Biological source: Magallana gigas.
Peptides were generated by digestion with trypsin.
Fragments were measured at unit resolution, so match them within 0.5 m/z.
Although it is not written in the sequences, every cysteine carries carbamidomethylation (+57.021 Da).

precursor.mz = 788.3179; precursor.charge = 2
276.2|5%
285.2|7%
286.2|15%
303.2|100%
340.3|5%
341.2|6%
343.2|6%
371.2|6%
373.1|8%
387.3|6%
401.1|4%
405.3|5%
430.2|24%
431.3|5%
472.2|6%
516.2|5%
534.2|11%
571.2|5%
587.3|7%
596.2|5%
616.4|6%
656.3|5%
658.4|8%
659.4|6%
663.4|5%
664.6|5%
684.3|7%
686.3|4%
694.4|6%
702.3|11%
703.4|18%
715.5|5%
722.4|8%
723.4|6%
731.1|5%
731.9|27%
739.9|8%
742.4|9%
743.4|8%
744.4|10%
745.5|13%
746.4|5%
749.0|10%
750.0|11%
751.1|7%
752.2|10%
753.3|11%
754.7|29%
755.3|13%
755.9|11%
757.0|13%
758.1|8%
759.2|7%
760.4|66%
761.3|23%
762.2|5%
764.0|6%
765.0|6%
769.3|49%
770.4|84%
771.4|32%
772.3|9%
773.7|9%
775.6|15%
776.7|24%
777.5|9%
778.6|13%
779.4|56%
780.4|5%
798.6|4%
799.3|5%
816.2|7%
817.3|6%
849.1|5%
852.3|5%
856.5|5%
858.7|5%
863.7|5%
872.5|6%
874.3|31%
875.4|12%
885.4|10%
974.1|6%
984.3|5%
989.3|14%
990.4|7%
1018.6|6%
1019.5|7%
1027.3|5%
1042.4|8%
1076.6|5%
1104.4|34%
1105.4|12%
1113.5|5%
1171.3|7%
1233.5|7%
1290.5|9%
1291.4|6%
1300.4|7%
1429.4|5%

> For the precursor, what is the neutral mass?
1574.621 Da, from (m/z − 1.00728) × 2.

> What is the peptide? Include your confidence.
IGDGEDDNPEEEEK
Assignment confidence: almost certain

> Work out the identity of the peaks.
276.2 y2 | 405.3 y3 | 534.2 y4 | 663.4 y5 | 760.4 y6 | 874.3 y7 | 989.3 y8 | 1104.4 y9 | 1233.5 y10 | 1290.5 y11 | 703.4 y12++ | 731.9 y13++ | 286.2 b3 | 343.2 b4 | 472.2 b5 | 587.3 b6 | 702.3 b7 | 816.2 b8 | 1042.4 b10 | 1171.3 b11 | 1300.4 b12 | 1429.4 b13 | 516.2 y4-H2O | 742.4 y6-H2O | 684.3 b7-H2O | 799.3 b8-NH3 | 779.4 precursor-H2O++ | 761.3 y6 isotope | 875.4 y7 isotope | 990.4 y8 isotope | 1105.4 y9 isotope | 1291.4 y11 isotope

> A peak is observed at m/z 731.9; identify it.
The peak at m/z 731.9 is y13++: the last 13 residues (GDGEDDNPEEEEK), charge 2+.

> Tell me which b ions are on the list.
b3, b4, b5, b6, b7, b8, b10, b11, b12 and b13.